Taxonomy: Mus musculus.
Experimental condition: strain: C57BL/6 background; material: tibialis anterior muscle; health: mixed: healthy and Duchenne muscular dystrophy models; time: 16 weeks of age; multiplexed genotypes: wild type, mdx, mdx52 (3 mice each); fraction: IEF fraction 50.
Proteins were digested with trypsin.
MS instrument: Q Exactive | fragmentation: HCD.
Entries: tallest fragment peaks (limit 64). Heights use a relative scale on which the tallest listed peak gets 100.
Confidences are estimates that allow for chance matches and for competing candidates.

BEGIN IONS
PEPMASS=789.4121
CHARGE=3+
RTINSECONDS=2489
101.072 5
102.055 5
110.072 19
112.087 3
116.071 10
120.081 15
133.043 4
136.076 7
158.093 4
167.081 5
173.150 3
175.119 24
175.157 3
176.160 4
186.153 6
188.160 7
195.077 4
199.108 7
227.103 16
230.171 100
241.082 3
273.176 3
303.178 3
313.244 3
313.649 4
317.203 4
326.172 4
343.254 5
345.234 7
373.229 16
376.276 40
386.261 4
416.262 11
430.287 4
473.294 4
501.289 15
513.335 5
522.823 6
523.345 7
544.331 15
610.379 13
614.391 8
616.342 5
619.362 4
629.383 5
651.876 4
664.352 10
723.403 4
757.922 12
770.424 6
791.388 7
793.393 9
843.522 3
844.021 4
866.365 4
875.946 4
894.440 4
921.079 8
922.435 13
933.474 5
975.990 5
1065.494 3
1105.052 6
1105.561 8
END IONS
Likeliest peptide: (+229.16)-E(+14.02)QYEEE(+14.02)QEAK(+229.16)AELQR, favoured; or (+229.16)-E(+14.02)QYEEEQE(+14.02)AK(+229.16)AELQR, outside chance
Peaks accounted for (first sequence):
175.119 y1
303.178 y2
416.262 y3
616.342 y5
522.823 y7++
933.474 y13++
373.229 b1
501.289 b2
664.352 b3
793.393 b4
922.435 b5
1065.494 b6
875.946 b10++
975.990 b12++
158.093 y1-NH3
345.234 a1
473.294 a2
894.440 a5
629.383 internal EAK(+229.16)A
101.072 imm Q
102.055 imm E
112.087 imm R-NH3
136.076 imm Y
230.171 cleaved tag